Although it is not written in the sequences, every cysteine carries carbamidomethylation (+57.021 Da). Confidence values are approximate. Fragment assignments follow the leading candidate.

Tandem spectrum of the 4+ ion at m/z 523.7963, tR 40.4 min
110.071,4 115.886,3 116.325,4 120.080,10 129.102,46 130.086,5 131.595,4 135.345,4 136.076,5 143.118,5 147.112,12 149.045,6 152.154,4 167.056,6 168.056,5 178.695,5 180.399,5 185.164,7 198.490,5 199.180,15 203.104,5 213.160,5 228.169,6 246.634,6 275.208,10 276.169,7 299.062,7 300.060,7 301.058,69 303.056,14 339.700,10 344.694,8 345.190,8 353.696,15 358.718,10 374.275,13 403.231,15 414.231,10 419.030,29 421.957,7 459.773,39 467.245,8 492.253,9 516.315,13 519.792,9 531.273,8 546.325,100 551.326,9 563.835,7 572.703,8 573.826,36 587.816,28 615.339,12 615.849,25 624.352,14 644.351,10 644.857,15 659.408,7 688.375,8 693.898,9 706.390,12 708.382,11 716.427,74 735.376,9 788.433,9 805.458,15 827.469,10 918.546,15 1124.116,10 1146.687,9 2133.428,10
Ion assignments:
147.11,y1 +K
275.21,y2 +K
374.28,y3 +V
546.33,y5 +GD
659.41,y6 +L
716.43,y7 +G
358.72,y7++
531.27,y10++ +DTE
587.82,y11++ +L
644.35,y12++ +L
693.90,y13++ +V
492.25,b4
246.63,b4++
706.39,b6 +TL
353.70,b6++
805.46,b7 +V
403.23,b7++
918.55,b8 +L
459.77,b8++
516.32,b9++ +L
573.83,b10++ +D
624.35,b11++ +T
129.10,y1-H2O
130.09,y1-NH3
827.47,y8-H2O
414.23,y8-H2O++
688.38,b6-H2O
344.69,b6-H2O++
345.19,b6-NH3++
788.43,b7-NH3
615.34,b11-H2O++
615.85,b11-NH3++
708.38,b13-H2O++
185.16,internal-LV-CO
213.16,internal-LV
228.17,internal-VK
110.07,imm(H)
644.86,y12++ M+1
Peptide call: KPEHTLVLLDTEGLGDVKK [0.99]
PTMs: none; Elemental formula: C93H158N24O30; Calculated mass: 2091.1576 Da; Mass error: -0.7 ppm; Protein match: Guanylate-binding protein 3 (GBP3, Q9H0R5); Organism: Homo sapiens; Observed mass: 2091.156 Da; Order not fixed by the main ion series: K1-H4, T5-L6, G15-D16

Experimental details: Sample species: Homo sapiens. Proteolysis was carried out with trypsin. Fragmentation was done with HCD.